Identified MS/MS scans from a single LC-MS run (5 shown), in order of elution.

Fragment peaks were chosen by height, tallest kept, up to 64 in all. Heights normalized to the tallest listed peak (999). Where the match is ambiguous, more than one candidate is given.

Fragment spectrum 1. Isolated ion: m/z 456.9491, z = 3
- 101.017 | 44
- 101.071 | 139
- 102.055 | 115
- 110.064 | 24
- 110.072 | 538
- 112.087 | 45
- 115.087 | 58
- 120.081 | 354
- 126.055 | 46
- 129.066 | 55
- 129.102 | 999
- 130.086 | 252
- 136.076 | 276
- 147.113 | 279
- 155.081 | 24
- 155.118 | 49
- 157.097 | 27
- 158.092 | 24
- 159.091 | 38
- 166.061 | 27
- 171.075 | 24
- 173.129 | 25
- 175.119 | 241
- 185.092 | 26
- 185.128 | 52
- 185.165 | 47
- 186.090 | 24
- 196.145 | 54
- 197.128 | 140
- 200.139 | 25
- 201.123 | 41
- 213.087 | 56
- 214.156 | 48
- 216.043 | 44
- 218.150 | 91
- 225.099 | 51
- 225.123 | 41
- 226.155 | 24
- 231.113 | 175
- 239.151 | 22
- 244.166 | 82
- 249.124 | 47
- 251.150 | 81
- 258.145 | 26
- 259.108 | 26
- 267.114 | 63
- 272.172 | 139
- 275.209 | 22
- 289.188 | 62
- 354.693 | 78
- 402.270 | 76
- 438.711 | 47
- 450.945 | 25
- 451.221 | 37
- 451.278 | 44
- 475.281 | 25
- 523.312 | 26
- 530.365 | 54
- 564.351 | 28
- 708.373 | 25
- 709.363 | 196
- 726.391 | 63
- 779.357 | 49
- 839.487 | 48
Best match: QIVRNDIKLAAK
Chance of being right: 0.99
Alternative assignments: n/a
Precursor error: +0.4 ppm | Bonds covered: 7 of 11 | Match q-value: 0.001
Labelled peaks:
- 101.017 | 44 unassigned
- 101.071 | 139 a1
- 102.055 | 115 unassigned
- 110.064 | 24 unassigned
- 110.072 | 538 unassigned
- 112.087 | 45 Imm-R-NH3
- 115.087 | 58 unassigned
- 120.081 | 354 unassigned
- 126.055 | 46 unassigned
- 129.066 | 55 unassigned
- 129.102 | 999 y1-H2O
- 130.086 | 252 y1-NH3
- 136.076 | 276 unassigned
- 147.113 | 279 y1
- 155.081 | 24 unassigned
- 155.118 | 49 unassigned
- 157.097 | 27 unassigned
- 158.092 | 24 unassigned
- 159.091 | 38 unassigned
- 166.061 | 27 unassigned
- 171.075 | 24 unassigned
- 173.129 | 25 unassigned
- 175.119 | 241 unassigned
- 185.092 | 26 unassigned
- 185.128 | 52 unassigned
- 185.165 | 47 unassigned
- 186.090 | 24 unassigned
- 196.145 | 54 unassigned
- 197.128 | 140 unassigned
- 200.139 | 25 y2-H2O
- 201.123 | 41 y2-NH3
- 213.087 | 56 unassigned
- 214.156 | 48 a2
- 216.043 | 44 unassigned
- 218.150 | 91 y2
- 225.099 | 51 unassigned
- 225.123 | 41 b2-NH3
- 226.155 | 24 unassigned
- 231.113 | 175 unassigned
- 239.151 | 22 unassigned
- 244.166 | 82 unassigned
- 249.124 | 47 unassigned
- 251.150 | 81 unassigned
- 258.145 | 26 unassigned
- 259.108 | 26 unassigned
- 267.114 | 63 unassigned
- 272.172 | 139 unassigned
- 275.209 | 22 unassigned
- 289.188 | 62 y3
- 354.693 | 78 b6-H2O++
- 402.270 | 76 y4
- 438.711 | 47 unassigned
- 450.945 | 25 parent-H2O+++
- 451.221 | 37 unassigned
- 451.278 | 44 parent-NH3+++
- 475.281 | 25 b8-H2O++
- 523.312 | 26 unassigned
- 530.365 | 54 y5
- 564.351 | 28 y10++
- 708.373 | 25 b6-H2O
- 709.363 | 196 b6-NH3
- 726.391 | 63 b6
- 779.357 | 49 unassigned
- 839.487 | 48 b7

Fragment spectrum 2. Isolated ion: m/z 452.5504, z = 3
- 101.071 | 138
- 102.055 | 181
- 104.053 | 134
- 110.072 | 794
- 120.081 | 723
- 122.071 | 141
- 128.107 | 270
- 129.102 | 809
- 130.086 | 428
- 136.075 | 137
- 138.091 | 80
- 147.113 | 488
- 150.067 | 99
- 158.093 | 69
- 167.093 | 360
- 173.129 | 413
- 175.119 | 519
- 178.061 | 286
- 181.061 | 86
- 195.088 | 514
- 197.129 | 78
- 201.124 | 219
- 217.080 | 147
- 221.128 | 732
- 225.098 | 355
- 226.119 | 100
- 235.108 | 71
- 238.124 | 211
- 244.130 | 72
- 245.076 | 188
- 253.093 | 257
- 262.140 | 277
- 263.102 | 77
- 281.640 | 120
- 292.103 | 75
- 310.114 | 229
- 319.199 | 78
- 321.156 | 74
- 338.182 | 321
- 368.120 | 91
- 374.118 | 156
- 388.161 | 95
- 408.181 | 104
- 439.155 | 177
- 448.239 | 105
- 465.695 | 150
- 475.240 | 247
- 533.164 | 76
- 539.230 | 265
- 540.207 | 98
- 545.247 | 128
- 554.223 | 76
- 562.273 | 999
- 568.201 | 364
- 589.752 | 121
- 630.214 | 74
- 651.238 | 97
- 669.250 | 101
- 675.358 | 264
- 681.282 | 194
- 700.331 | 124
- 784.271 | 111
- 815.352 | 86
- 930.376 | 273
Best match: GHDEELISHYR
Chance of being right: 0.99
Alternative assignments: n/a
Precursor error: +2.1 ppm | Bonds covered: 9 of 10 | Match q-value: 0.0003
Labelled peaks:
- 101.071 | 138 unassigned
- 102.055 | 181 Imm-E
- 104.053 | 134 unassigned
- 110.072 | 794 Imm-H
- 120.081 | 723 unassigned
- 122.071 | 141 unassigned
- 128.107 | 270 unassigned
- 129.102 | 809 unassigned
- 130.086 | 428 unassigned
- 136.075 | 137 Imm-Y
- 138.091 | 80 unassigned
- 147.113 | 488 unassigned
- 150.067 | 99 unassigned
- 158.093 | 69 y1-NH3
- 167.093 | 360 a2
- 173.129 | 413 unassigned
- 175.119 | 519 y1
- 178.061 | 286 unassigned
- 181.061 | 86 unassigned
- 195.088 | 514 b2
- 197.129 | 78 unassigned
- 201.124 | 219 unassigned
- 217.080 | 147 unassigned
- 221.128 | 732 unassigned
- 225.098 | 355 unassigned
- 226.119 | 100 unassigned
- 235.108 | 71 unassigned
- 238.124 | 211 y3++
- 244.130 | 72 unassigned
- 245.076 | 188 unassigned
- 253.093 | 257 unassigned
- 262.140 | 277 unassigned
- 263.102 | 77 unassigned
- 281.640 | 120 y4++
- 292.103 | 75 b3-H2O
- 310.114 | 229 b3
- 319.199 | 78 unassigned
- 321.156 | 74 y2-NH3
- 338.182 | 321 y2
- 368.120 | 91 unassigned
- 374.118 | 156 DEE internal
- 388.161 | 95 SHY internal
- 408.181 | 104 unassigned
- 439.155 | 177 b4
- 448.239 | 105 unassigned
- 465.695 | 150 unassigned
- 475.240 | 247 y3
- 533.164 | 76 unassigned
- 539.230 | 265 unassigned
- 540.207 | 98 a5
- 545.247 | 128 y4-NH3
- 554.223 | 76 unassigned
- 562.273 | 999 y4
- 568.201 | 364 b5
- 589.752 | 121 unassigned
- 630.214 | 74 unassigned
- 651.238 | 97 unassigned
- 669.250 | 101 unassigned
- 675.358 | 264 y5
- 681.282 | 194 b6
- 700.331 | 124 unassigned
- 784.271 | 111 unassigned
- 815.352 | 86 unassigned
- 930.376 | 273 unassigned

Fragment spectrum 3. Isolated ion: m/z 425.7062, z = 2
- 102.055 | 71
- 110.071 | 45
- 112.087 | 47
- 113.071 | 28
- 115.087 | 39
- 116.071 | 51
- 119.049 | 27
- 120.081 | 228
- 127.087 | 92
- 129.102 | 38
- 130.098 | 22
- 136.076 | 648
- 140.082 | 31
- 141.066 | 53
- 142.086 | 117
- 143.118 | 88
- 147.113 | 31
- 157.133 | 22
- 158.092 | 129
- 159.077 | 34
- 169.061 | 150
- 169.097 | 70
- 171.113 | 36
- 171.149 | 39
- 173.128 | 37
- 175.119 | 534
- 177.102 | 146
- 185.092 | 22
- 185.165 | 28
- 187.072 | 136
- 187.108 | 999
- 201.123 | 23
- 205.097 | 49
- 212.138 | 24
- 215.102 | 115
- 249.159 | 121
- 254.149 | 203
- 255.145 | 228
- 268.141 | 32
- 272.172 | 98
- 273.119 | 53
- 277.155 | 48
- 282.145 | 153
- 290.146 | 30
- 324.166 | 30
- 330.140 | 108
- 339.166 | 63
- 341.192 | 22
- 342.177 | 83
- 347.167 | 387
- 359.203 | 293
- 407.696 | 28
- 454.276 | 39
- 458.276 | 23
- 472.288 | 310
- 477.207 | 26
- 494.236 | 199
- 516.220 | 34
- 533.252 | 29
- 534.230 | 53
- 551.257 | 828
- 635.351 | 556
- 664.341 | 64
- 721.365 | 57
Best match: EGIGFGDR
Chance of being right: 0.99
Alternative assignments: n/a
Precursor error: -0.3 ppm | Bonds covered: 7 of 7 | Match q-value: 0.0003
Labelled peaks:
- 102.055 | 71 a1
- 110.071 | 45 unassigned
- 112.087 | 47 Imm-R-NH3
- 113.071 | 28 unassigned
- 115.087 | 39 unassigned
- 116.071 | 51 unassigned
- 119.049 | 27 unassigned
- 120.081 | 228 Imm-F
- 127.087 | 92 unassigned
- 129.102 | 38 unassigned
- 130.098 | 22 unassigned
- 136.076 | 648 unassigned
- 140.082 | 31 unassigned
- 141.066 | 53 unassigned
- 142.086 | 117 unassigned
- 143.118 | 88 unassigned
- 147.113 | 31 unassigned
- 157.133 | 22 unassigned
- 158.092 | 129 y1-NH3
- 159.077 | 34 a2
- 169.061 | 150 b2-H2O
- 169.097 | 70 unassigned
- 171.113 | 36 unassigned
- 171.149 | 39 unassigned
- 173.128 | 37 unassigned
- 175.119 | 534 y1
- 177.102 | 146 unassigned
- 185.092 | 22 unassigned
- 185.165 | 28 unassigned
- 187.072 | 136 b2
- 187.108 | 999 unassigned
- 201.123 | 23 unassigned
- 205.097 | 49 unassigned
- 212.138 | 24 unassigned
- 215.102 | 115 unassigned
- 249.159 | 121 unassigned
- 254.149 | 203 unassigned
- 255.145 | 228 unassigned
- 268.141 | 32 unassigned
- 272.172 | 98 unassigned
- 273.119 | 53 y2-NH3
- 277.155 | 48 unassigned
- 282.145 | 153 b3-H2O
- 290.146 | 30 y2
- 324.166 | 30 unassigned
- 330.140 | 108 y3-NH3
- 339.166 | 63 b4-H2O
- 341.192 | 22 unassigned
- 342.177 | 83 unassigned
- 347.167 | 387 y3
- 359.203 | 293 unassigned
- 407.696 | 28 unassigned
- 454.276 | 39 unassigned
- 458.276 | 23 unassigned
- 472.288 | 310 unassigned
- 477.207 | 26 y4-NH3
- 494.236 | 199 y4
- 516.220 | 34 unassigned
- 533.252 | 29 y5-H2O
- 534.230 | 53 y5-NH3
- 551.257 | 828 y5
- 635.351 | 556 unassigned
- 664.341 | 64 y6
- 721.365 | 57 y7

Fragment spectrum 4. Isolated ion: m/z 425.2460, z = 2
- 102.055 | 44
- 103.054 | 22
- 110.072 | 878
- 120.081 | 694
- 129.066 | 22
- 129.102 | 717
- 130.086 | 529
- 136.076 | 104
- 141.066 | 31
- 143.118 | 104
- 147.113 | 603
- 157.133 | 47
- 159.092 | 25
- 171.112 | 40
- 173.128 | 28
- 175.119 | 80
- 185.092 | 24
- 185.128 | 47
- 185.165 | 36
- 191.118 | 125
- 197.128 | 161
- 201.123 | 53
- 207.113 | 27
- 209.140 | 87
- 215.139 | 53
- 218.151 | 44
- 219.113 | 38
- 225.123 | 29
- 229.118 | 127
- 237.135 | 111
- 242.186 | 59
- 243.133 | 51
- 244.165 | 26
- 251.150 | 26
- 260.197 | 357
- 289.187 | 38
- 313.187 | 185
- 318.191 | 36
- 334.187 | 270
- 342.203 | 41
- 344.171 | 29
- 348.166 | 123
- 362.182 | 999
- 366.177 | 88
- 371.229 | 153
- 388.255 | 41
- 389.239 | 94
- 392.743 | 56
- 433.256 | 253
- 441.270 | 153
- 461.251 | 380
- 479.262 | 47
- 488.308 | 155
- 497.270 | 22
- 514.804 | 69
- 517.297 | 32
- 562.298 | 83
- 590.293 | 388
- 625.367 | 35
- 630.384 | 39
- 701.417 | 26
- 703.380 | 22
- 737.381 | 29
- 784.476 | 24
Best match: (-17.03)-QLHVELK
Chance of being right: 0.99
Alternative assignments: n/a
Precursor error: +2.2 ppm | Bonds covered: 5 of 6 | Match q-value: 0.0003
Labelled peaks:
- 102.055 | 44 Imm-E
- 103.054 | 22 unassigned
- 110.072 | 878 Imm-H
- 120.081 | 694 unassigned
- 129.066 | 22 unassigned
- 129.102 | 717 y1-H2O
- 130.086 | 529 y1-NH3
- 136.076 | 104 unassigned
- 141.066 | 31 unassigned
- 143.118 | 104 unassigned
- 147.113 | 603 y1
- 157.133 | 47 unassigned
- 159.092 | 25 unassigned
- 171.112 | 40 unassigned
- 173.128 | 28 unassigned
- 175.119 | 80 unassigned
- 185.092 | 24 unassigned
- 185.128 | 47 unassigned
- 185.165 | 36 unassigned
- 191.118 | 125 unassigned
- 197.128 | 161 a2
- 201.123 | 53 VE-CO internal
- 207.113 | 27 b2-H2O
- 209.140 | 87 HV-CO internal
- 215.139 | 53 EL-CO internal
- 218.151 | 44 unassigned
- 219.113 | 38 unassigned
- 225.123 | 29 b2
- 229.118 | 127 VE internal
- 237.135 | 111 HV internal
- 242.186 | 59 y2-H2O
- 243.133 | 51 EL internal
- 244.165 | 26 unassigned
- 251.150 | 26 LH internal
- 260.197 | 357 y2
- 289.187 | 38 unassigned
- 313.187 | 185 y5++
- 318.191 | 36 unassigned
- 334.187 | 270 a3
- 342.203 | 41 VEL internal
- 344.171 | 29 b3-H2O
- 348.166 | 123 HVE-H2O internal
- 362.182 | 999 b3
- 366.177 | 88 HVE internal
- 371.229 | 153 y3-H2O
- 388.255 | 41 unassigned
- 389.239 | 94 y3
- 392.743 | 56 unassigned
- 433.256 | 253 a4
- 441.270 | 153 unassigned
- 461.251 | 380 b4
- 479.262 | 47 LHVE internal
- 488.308 | 155 y4
- 497.270 | 22 unassigned
- 514.804 | 69 unassigned
- 517.297 | 32 unassigned
- 562.298 | 83 a5
- 590.293 | 388 b5
- 625.367 | 35 y5
- 630.384 | 39 unassigned
- 701.417 | 26 unassigned
- 703.380 | 22 b6
- 737.381 | 29 unassigned
- 784.476 | 24 unassigned

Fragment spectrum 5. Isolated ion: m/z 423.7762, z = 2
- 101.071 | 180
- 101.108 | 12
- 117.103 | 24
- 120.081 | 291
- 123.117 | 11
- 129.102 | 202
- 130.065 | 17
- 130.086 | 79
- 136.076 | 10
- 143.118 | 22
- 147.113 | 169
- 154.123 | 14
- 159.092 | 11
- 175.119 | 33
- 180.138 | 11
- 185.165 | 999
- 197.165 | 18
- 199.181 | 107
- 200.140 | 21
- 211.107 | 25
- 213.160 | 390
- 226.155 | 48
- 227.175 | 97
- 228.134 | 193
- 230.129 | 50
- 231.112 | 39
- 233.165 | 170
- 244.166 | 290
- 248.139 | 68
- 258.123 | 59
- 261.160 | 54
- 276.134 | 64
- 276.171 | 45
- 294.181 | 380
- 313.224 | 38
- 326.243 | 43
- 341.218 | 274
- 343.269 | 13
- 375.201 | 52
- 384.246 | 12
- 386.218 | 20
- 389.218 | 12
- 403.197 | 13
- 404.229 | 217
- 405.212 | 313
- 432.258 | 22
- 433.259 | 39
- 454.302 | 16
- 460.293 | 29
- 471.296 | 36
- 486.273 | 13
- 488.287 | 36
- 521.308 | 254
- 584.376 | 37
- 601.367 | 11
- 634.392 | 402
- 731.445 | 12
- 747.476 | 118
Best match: VLLVQFK
Chance of being right: 0.98
Alternative assignments: n/a
Precursor error: +0.4 ppm | Bonds covered: 5 of 6 | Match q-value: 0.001
Labelled peaks:
- 101.071 | 180 Imm-Q
- 101.108 | 12 Imm-K
- 117.103 | 24 unassigned
- 120.081 | 291 Imm-F
- 123.117 | 11 unassigned
- 129.102 | 202 y1-H2O
- 130.065 | 17 unassigned
- 130.086 | 79 y1-NH3
- 136.076 | 10 unassigned
- 143.118 | 22 unassigned
- 147.113 | 169 y1
- 154.123 | 14 unassigned
- 159.092 | 11 unassigned
- 175.119 | 33 unassigned
- 180.138 | 11 unassigned
- 185.165 | 999 a2
- 197.165 | 18 unassigned
- 199.181 | 107 LL-CO internal
- 200.140 | 21 VQ-CO internal
- 211.107 | 25 unassigned
- 213.160 | 390 b2
- 226.155 | 48 unassigned
- 227.175 | 97 LL internal
- 228.134 | 193 VQ internal
- 230.129 | 50 unassigned
- 231.112 | 39 unassigned
- 233.165 | 170 unassigned
- 244.166 | 290 unassigned
- 248.139 | 68 QF-CO internal
- 258.123 | 59 unassigned
- 261.160 | 54 y4++
- 276.134 | 64 QF internal
- 276.171 | 45 y2-H2O
- 294.181 | 380 y2
- 313.224 | 38 unassigned
- 326.243 | 43 b3
- 341.218 | 274 LVQ internal
- 343.269 | 13 unassigned
- 375.201 | 52 VQF internal
- 384.246 | 12 unassigned
- 386.218 | 20 unassigned
- 389.218 | 12 unassigned
- 403.197 | 13 unassigned
- 404.229 | 217 y3-H2O
- 405.212 | 313 y3-NH3
- 432.258 | 22 unassigned
- 433.259 | 39 unassigned
- 454.302 | 16 LLVQ internal
- 460.293 | 29 unassigned
- 471.296 | 36 unassigned
- 486.273 | 13 unassigned
- 488.287 | 36 LVQF internal
- 521.308 | 254 y4
- 584.376 | 37 unassigned
- 601.367 | 11 unassigned
- 634.392 | 402 y5
- 731.445 | 12 unassigned
- 747.476 | 118 y6

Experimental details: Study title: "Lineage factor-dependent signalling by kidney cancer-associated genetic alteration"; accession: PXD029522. In terms of species, the sample is from Homo sapiens. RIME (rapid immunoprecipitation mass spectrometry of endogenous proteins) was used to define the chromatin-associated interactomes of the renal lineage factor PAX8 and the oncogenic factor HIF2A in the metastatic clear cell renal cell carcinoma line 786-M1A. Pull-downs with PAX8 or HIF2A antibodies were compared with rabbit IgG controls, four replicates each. Protein cleavage by trypsin. Peptides were fragmented with HCD and the spectra were recorded on Q Exactive.